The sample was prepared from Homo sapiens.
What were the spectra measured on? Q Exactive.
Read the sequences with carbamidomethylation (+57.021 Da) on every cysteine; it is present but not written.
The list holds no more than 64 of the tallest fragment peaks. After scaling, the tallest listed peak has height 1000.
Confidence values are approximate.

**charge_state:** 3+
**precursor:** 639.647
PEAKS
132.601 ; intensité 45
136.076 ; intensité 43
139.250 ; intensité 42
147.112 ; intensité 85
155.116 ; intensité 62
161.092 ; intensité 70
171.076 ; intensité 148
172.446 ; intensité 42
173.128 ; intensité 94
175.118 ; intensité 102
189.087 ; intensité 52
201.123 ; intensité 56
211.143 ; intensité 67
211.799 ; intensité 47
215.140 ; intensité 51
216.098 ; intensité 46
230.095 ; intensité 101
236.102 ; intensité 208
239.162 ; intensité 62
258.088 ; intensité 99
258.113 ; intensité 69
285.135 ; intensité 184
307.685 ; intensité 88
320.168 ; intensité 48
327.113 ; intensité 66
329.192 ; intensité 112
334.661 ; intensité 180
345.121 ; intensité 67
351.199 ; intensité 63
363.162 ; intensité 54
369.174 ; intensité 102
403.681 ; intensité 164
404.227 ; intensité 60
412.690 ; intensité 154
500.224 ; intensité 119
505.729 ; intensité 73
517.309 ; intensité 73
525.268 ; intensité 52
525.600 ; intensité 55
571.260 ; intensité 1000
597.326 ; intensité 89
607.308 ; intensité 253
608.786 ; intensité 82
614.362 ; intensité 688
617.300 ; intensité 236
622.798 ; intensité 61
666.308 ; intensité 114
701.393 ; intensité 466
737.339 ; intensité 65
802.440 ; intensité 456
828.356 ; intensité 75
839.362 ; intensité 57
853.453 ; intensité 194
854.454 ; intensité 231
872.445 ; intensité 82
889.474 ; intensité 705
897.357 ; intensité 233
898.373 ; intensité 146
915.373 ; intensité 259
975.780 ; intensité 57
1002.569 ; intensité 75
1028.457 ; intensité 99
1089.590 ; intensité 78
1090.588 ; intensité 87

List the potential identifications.
1) HFSQAPCSLSTSPLQTR - very strong, 99%

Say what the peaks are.
internal ST-CO 161.092
internal ST-H2O 171.076
internal SL-CO 173.128
y1 175.118
internal ST 189.087
internal SL 201.123
internal PL 211.143
internal SQ 216.098
internal PC-CO 230.095
internal PC 258.088
b2 285.135
y5²⁺ 307.685
internal PCS-H2O 327.113
b6²⁺ 334.661
internal PCS 345.121
y6²⁺ 351.199
internal FSQ 363.162
y3 404.227
b4 500.224
b9-H2O²⁺ 505.729
y4 517.309
b5 571.260
y5-NH3 597.326
y5 614.362
y6 701.393
y7 802.440
b7 828.356
y8-NH3 872.445
y8 889.474
b8-H2O 897.357
b8-H2O iso1 898.373
b8 915.373
y9 1002.569
b9 1028.457
y10 1089.590
y10 iso1 1090.588

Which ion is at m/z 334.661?
The signal at m/z 334.661 corresponds to b6²⁺, namely the first 6 residues (HFSQAP), charge 2+.

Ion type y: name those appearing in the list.
y1, y3, y4, y5, y6, y7, y8, y9 and y10.

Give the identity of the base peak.
The m/z 571.260 peak is b5, meaning the first 5 residues (HFSQA), charge 1+.